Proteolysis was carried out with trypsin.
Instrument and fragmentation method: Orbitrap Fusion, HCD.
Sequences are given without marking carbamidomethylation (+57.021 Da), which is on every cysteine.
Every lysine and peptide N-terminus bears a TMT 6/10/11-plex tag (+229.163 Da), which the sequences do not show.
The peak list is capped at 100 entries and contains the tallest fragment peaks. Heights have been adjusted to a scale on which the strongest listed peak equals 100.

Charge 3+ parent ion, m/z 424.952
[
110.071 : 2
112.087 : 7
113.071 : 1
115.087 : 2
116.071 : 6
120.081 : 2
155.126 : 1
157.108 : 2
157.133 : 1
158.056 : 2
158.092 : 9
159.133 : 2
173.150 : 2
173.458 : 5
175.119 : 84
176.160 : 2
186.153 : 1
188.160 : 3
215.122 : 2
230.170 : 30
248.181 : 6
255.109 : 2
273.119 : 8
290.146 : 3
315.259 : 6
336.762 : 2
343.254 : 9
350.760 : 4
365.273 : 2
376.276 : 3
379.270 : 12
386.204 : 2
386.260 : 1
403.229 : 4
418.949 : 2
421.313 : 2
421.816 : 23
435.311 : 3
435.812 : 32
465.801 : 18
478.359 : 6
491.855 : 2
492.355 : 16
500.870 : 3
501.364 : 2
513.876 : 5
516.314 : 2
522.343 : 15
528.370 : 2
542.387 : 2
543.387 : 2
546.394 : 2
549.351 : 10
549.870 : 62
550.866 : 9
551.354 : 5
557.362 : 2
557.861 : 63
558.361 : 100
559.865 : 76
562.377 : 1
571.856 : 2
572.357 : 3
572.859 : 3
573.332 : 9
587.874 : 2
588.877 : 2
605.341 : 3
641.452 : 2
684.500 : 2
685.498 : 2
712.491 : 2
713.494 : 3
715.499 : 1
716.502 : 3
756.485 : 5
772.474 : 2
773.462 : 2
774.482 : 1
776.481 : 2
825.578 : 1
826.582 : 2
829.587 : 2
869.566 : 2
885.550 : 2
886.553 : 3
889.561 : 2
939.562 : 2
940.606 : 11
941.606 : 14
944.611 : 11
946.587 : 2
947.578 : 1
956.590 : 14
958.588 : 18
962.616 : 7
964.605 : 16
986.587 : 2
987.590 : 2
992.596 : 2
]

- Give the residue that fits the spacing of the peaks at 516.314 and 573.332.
  That is a gap of 57.018, so it matches glycine (G) (residue mass 57.021).

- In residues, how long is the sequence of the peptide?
  Its length is 7 residues.

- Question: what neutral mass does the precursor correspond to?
  The expression (m/z − 1.00728) × 3 evaluates to 1271.834 Da.

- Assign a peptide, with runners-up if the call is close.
  IKGLLDR
Probability correct: 99%

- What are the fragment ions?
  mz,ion
175.119,y1
549.870,b6^2
435.812,b4^2
230.170,intact tag
465.801,y6^2
492.355,b5^2
379.270,b3^2
343.254,b1
158.092,y1-17
573.332,y5
273.119,y2-17
112.087,Imm-R-17
315.259,a1
350.760,b2^2
403.229,y3
290.146,y2
386.204,y3-17
418.949,precursor-18^3
641.452,internal-KGLL
528.370,internal-KGL
157.108,y1-18
516.314,y4

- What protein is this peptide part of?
  Polyunsaturated fatty acid lipoxygenase ALOX15B (ALOX15B, O15296), residues 197 to 203.